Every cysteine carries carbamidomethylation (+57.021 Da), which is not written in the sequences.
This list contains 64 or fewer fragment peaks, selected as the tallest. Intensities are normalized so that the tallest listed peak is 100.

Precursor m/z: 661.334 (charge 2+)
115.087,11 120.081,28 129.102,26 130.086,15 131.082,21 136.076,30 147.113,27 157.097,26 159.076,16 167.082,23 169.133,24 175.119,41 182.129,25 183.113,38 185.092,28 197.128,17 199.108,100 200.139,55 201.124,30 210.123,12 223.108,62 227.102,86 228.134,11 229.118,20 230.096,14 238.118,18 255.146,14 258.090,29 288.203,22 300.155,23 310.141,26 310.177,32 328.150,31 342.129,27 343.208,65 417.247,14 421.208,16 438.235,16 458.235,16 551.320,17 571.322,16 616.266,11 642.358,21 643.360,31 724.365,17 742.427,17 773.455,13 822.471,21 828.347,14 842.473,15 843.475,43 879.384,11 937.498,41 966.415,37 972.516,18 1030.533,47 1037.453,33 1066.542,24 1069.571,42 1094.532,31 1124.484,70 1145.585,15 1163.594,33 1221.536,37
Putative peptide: ASPEDGTLLQYK
Confidence: 99%
Share of listed intensity explained: 21%
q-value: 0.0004
Precursor neutral mass: 1320.653 Da
Residues whose order the peaks leave open: A1-S2, G6-L8
Fragment assignments:
115.087,11[?] 120.081,28[?] 129.102,26[y1-H2O] 130.086,15[y1-NH3] 131.082,21[a2] 136.076,30[immonium Y] 147.113,27[y1] 157.097,26[?] 159.076,16[b2] 167.082,23[?] 169.133,24[?] 175.119,41[?] 182.129,25[?] 183.113,38[?] 185.092,28[?] 197.128,17[?] 199.108,100[?] 200.139,55[?] 201.124,30[?] 210.123,12[?] 223.108,62[?] 227.102,86[?] 228.134,11[a3] 229.118,20[?] 230.096,14[?] 238.118,18[b3-H2O] 255.146,14[?] 258.090,29[?] 288.203,22[?] 300.155,23[?] 310.141,26[?] 310.177,32[y2] 328.150,31[?] 342.129,27[?] 343.208,65[?] 417.247,14[?] 421.208,16[y3-NH3] 438.235,16[y3] 458.235,16[?] 551.320,17[y4] 571.322,16[?] 616.266,11[?] 642.358,21[?] 643.360,31[?] 724.365,17[?] 742.427,17[?] 773.455,13[?] 822.471,21[y7] 828.347,14[?] 842.473,15[?] 843.475,43[?] 879.384,11[?] 937.498,41[y8] 966.415,37[?] 972.516,18[?] 1030.533,47[?] 1037.453,33[?] 1066.542,24[y9] 1069.571,42[?] 1094.532,31[?] 1124.484,70[?] 1145.585,15[y10-H2O] 1163.594,33[y10] 1221.536,37[?]

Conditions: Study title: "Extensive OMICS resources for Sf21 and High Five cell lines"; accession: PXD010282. The study's record names Spodoptera frugiperda and Trichoplusia ni. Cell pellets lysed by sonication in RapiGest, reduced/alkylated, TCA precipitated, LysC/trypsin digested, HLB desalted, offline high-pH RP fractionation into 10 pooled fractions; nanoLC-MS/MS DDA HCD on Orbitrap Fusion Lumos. Conditions of this sample: strain: Sf21; material: cells; extract: tryptic peptides, high pH reversed-phase prefractionated; method: MaxQuant Andromeda peak list, HCD FTMS. Peptides were produced with trypsin as the protease. Peaks come from MaxQuant's processed lists, in which most multiply charged fragments are given as 1+.